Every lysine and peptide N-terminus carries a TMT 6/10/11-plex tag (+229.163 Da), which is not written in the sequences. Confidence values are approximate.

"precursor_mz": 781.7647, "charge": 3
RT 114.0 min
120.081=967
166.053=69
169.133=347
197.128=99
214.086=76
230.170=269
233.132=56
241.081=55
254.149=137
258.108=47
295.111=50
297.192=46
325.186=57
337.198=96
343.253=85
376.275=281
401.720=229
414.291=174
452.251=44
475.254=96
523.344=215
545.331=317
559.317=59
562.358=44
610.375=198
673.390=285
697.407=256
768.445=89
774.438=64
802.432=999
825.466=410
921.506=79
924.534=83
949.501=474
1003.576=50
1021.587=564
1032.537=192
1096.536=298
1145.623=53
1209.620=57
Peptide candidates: {"LAMQEFM(+15.99)ILPVGASSFK": 0.99}
Modified residues: oxidation on M7
Formula: C102[13C]8H177N21[15N]2O28S2
Monoisotopic mass: 2342.2784 Da
Error: -2.6 ppm
Share of listed intensity explained: 89%
Cleavages seen: 16 of 16
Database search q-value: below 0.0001
Taxon: Equus caballus
Measured neutral mass: 2342.272 Da
Ions assigned: 120.081 Imm-F | 169.133 internal PV-CO | 197.128 internal PV | 230.170 tag ion | 254.149 internal PVG | 258.108 internal QE | 295.111 internal FM(+15.99) | 325.186 internal PVGA | 343.253 b1 | 376.275 y1 | 414.291 b2 | 523.344 y2 | 545.331 b3 | 610.375 y3 | 673.390 b4 | 697.407 y4 | 768.445 y5 | 774.438 a5 | 802.432 b5 | 825.466 y6 | 921.506 a6 | 924.534 y7 | 949.501 b6 | 1003.576 y8-H2O | 1021.587 y8 | 1032.537 b7-CH4SO | 1096.536 b7 | 1145.623 b8-CH4SO | 1209.620 b8

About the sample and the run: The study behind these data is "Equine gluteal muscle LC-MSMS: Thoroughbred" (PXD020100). Species sampled: Equus caballus. Experimental condition: strain: Thoroughbred; material: gluteus medius muscle; mixed groups: 5 RER-susceptible and 5 control horses in one TMT11 multiplex. Protein digestion was performed with trypsin. Tandem mass spectra were obtained on Q Exactive HF.